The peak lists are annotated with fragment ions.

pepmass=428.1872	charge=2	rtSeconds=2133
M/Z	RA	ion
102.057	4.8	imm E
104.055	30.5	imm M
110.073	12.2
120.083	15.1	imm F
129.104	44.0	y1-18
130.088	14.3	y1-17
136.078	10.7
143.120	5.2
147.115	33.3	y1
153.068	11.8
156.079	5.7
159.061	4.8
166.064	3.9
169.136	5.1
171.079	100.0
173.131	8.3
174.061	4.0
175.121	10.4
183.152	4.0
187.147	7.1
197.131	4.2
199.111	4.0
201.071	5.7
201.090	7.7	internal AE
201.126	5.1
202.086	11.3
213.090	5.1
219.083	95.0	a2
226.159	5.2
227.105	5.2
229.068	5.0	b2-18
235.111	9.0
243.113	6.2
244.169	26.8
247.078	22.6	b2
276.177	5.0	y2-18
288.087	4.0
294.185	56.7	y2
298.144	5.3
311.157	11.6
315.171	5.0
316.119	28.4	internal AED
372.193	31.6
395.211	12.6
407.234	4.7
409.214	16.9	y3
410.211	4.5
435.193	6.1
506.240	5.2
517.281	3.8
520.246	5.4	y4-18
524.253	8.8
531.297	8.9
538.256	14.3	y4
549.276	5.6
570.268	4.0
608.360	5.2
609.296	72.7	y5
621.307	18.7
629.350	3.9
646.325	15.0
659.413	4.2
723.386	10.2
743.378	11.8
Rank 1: DMAEDFK
Certainty: near certain, 99%
Runners-up: none found
PTMs: none | Theoretical neutral mass: 854.3480 Da | Mass error: +13.8 ppm | Matched intensity: 50% | Organism: Carnobacterium divergens | Measured neutral mass: 854.360 Da | Order taken from the database: D1-M2

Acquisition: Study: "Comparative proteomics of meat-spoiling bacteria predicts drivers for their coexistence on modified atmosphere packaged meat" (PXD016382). Recorded for this sample: material: bacterial cells; medium: meat simulation medium; time: exponential growth phase. Proteins were proteolysed with trypsin. Precursors were fragmented using HCD; instrument: Q Exactive HF-X.